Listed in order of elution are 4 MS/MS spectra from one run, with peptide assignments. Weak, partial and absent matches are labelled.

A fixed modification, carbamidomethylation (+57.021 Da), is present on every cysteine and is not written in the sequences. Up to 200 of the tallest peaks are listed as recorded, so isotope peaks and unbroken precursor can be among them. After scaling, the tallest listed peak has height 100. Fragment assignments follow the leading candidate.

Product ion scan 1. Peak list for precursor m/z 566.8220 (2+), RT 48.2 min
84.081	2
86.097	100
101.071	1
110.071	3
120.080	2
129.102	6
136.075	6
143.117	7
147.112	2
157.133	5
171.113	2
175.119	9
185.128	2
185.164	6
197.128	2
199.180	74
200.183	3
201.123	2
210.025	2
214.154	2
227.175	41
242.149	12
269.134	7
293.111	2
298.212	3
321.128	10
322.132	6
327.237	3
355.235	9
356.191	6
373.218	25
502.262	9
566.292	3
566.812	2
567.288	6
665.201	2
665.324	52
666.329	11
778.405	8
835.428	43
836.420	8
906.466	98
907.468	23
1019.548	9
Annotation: y1 175.119, y3 373.218, y4 502.262, y5 665.324, y6 778.405, y7 835.428, y8 906.466, y9 1019.548, b2 227.175, b3 298.212, b4 355.235, y3-NH3 356.191, a2 199.180, a4 327.237, int GI-CO 143.117, int LA-CO 157.133, int GI 171.113, int LA 185.128, int LAG 242.149, int YE 293.111, imm(L/I) 86.097, imm(Y) 136.075, a2 iso1 200.183, y5 iso1 666.329, y8 iso1 907.468
Peptide: LLAGIYEPTR 99%
Molecular formula: C52H85N13O15
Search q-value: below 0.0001
From protein: Polysaccharide/polyol phosphate ABC transporter ATPase (RAM_01210, A0A9R0NQH4)
Protein positions: 76-85
Precursor neutral mass: 1131.629 Da

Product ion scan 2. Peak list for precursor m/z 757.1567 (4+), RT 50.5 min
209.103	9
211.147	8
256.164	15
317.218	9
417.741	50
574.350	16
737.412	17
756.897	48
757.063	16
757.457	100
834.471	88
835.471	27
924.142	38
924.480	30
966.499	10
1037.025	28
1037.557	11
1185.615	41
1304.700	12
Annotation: y3 317.218, y6 574.350, y7 737.412, y8 834.471, y8(2+) 417.741, y26(3+) 924.142, b3 256.164, b20-H2O(2+) 1037.025, y8 iso1 835.471, y26(3+) iso1 924.480
Peptide: AALTEDGRPPLVLVHGDTFTTPYGSLIGK 60%; alternatively anything else 40%
Precursor neutral mass: 3024.598 Da

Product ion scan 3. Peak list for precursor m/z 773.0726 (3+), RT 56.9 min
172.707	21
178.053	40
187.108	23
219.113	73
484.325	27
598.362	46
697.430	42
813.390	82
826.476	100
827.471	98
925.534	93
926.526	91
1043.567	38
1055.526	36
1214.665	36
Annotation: y4 484.325, y5 598.362, y6 697.430, y7 826.476, y8 925.534, int VS 187.108
Peptide: LWETFVSEDATLVEVNPLVR 90%
Molecular formula: C106H165N25O33
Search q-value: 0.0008
From protein: Succinate--CoA ligase [ADP-forming] subunit beta (sucC, A0A9R0NRH5)
Protein positions: 176-195
Precursor neutral mass: 2316.196 Da

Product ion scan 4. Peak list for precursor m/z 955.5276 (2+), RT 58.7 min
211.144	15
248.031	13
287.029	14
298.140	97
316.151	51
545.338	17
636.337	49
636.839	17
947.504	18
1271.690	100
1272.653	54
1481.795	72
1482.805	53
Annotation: y5 545.338, y8 947.504, y12 1271.690, y12(2+) 636.337, y14 1481.795, b3 316.151, b3-H2O 298.140, int LP 211.144, y12(2+) iso1 636.839, y14 iso1 1482.805
Peptide: DTVLPLPAGVWTDVLTGR 90%
Molecular formula: C87H140N22O26
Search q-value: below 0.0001
From protein: Maltooligosyl trehalose synthase (RAM_13175, A0A9R0NV42)
Protein positions: 718-735
Precursor neutral mass: 1909.041 Da

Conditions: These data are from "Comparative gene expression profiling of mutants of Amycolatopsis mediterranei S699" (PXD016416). Sample origin: Amycolatopsis mediterranei S699. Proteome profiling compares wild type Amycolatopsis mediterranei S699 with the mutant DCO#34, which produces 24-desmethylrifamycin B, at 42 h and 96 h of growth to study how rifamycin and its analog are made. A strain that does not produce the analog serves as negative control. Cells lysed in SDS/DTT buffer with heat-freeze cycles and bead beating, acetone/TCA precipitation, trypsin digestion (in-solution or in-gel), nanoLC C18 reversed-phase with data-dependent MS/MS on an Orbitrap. The sample: material: cells. Enzymatic digestion was performed using trypsin. Recorded on Q Exactive.